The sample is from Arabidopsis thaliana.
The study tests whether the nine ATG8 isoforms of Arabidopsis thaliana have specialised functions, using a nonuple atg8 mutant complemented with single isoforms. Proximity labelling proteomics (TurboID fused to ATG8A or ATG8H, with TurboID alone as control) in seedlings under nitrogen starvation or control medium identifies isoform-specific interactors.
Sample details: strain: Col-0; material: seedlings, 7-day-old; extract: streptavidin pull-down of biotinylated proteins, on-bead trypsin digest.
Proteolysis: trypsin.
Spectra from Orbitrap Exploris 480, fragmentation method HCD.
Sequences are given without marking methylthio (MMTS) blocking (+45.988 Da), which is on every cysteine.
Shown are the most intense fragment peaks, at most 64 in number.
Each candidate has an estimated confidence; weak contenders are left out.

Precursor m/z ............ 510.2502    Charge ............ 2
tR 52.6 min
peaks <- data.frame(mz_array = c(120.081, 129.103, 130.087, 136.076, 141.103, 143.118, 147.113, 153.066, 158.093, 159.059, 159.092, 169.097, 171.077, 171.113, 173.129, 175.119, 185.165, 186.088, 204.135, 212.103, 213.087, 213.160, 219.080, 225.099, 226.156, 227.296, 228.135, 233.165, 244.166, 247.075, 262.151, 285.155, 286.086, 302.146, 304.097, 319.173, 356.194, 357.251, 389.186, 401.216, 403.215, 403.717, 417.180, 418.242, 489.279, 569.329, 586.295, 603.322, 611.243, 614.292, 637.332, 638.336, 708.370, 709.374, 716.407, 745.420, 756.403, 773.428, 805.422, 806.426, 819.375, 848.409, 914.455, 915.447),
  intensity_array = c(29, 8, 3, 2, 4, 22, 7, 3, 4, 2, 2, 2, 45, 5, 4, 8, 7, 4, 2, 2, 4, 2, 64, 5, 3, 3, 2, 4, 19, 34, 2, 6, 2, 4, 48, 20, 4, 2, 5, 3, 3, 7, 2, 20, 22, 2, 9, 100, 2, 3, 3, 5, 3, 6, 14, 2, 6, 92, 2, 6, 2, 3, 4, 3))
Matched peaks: 175.119 [y1], 262.151 [y2], 319.173 [y3], 418.242 [y4], 489.279 [y5], 603.322 [y6], 716.407 [y7], 773.428 [y8], 247.075 [b2], 304.097 [b3], 417.180 [b4], 158.093 [y1-NH3], 302.146 [y3-NH3], 401.216 [y4-NH3], 586.295 [y6-NH3], 756.403 [y8-NH3], 286.086 [b3-H2O], 219.080 [a2], 389.186 [a4], 143.118 [int(GI-CO)], 171.113 [int(GI)], 186.088 [int(NA)], 228.135 [int(IN)], 285.155 [int(GIN)], 356.194 [int(GINA)]
Best match: DMGINAVGSR
Confidence in the match: 0.99
Mods: none | Intensity explained: 69% | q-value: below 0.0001